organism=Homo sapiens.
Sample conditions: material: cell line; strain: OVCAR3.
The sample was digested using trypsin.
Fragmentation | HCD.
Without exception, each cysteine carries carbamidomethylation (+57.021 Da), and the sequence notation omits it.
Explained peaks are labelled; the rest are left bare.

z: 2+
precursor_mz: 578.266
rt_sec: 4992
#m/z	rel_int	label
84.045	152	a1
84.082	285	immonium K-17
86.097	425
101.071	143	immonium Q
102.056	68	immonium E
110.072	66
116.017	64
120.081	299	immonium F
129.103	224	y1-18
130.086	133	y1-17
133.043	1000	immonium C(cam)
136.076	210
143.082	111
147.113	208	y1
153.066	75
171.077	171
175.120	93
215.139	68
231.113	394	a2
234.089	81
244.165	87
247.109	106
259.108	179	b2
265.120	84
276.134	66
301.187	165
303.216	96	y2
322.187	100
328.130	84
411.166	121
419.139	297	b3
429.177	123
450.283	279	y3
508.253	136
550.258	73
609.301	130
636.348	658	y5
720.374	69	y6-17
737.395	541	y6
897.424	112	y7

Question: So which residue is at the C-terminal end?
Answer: K, that is, lysine.

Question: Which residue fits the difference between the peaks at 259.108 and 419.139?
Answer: The gap is 160.031, which matches cysteine (C) with carbamidomethylation, residue mass 160.031.

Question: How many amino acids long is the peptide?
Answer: Residues: 9.

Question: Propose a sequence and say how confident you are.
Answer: [-17.0265]-QFCTGEFRK (confident, 99%)